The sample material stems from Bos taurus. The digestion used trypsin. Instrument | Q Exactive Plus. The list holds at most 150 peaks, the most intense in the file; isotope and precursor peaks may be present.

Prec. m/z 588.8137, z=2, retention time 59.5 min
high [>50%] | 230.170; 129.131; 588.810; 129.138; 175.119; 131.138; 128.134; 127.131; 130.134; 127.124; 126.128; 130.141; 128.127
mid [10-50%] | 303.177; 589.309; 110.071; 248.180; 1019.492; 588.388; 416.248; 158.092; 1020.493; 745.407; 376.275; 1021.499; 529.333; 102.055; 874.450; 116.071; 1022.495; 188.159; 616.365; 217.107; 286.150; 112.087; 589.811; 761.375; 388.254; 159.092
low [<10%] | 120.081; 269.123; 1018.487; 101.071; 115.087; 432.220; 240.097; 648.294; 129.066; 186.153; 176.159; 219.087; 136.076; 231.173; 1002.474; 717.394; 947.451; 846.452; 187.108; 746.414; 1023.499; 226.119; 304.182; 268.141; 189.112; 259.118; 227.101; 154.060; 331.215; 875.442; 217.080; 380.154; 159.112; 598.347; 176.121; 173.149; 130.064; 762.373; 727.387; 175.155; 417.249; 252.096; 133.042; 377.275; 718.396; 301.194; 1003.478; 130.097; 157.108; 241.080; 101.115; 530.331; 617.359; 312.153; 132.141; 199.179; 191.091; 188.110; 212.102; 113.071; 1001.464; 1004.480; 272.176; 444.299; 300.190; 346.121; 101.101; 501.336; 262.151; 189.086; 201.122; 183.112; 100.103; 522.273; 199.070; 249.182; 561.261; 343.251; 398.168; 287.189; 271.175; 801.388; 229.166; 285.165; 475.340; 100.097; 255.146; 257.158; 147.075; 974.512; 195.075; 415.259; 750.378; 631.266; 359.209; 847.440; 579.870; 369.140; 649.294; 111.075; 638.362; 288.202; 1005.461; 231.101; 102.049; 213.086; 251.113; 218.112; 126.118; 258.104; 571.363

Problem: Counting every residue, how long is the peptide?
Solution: 7 amino acid residues.

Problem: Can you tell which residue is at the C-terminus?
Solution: Arginine (R)

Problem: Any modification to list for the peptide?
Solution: Reportable modification: yes; a TMT 6/10/11-plex tag on the N-terminus.

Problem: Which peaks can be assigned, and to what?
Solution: 175.119 = y1 +R, 303.177 = y2 +Q, 432.220 = y3 +E, 561.261 = y4 +E, 648.294 = y5 +S, 761.375 = y6 +L, 416.248 = b1 +(tmt)-W, 529.333 = b2 +L, 616.365 = b3 +S, 745.407 = b4 +E, 874.450 = b5 +E, 157.108 = y1-H2O, 158.092 = y1-NH3, 285.165 = y2-H2O, 286.150 = y2-NH3, 631.266 = y5-NH3, 388.254 = a1, 501.336 = a2, 846.452 = a5, 588.810 = p++, 101.071 = immonium Q, 102.055 = immonium E, 112.087 = immonium R-NH3, 159.092 = immonium W, 230.170 = whole tag, 126.118 = reporter, 126.128 = reporter, 127.124 = reporter, 127.131 = reporter, 128.127 = reporter, 128.134 = reporter, 129.131 = reporter, 129.138 = reporter, 130.134 = reporter, 130.141 = reporter, 131.138 = reporter, 132.141 = reporter isotope, 176.121 = y1 isotope, 231.173 = whole tag isotope, 304.182 = y2 isotope, 417.249 = b1 isotope, 589.309 = p++ isotope, 589.811 = p++ 2nd isotope, 649.294 = y5 isotope, 746.414 = b4 isotope, 762.373 = y6 isotope

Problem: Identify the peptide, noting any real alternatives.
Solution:
1) (tmt)-WLSEEQR	0.99

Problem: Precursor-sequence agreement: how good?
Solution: Theoretical m/z 588.8142; mass error -0.8 ppm.

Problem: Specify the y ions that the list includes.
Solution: y1, y2, y3, y4, y5 and y6.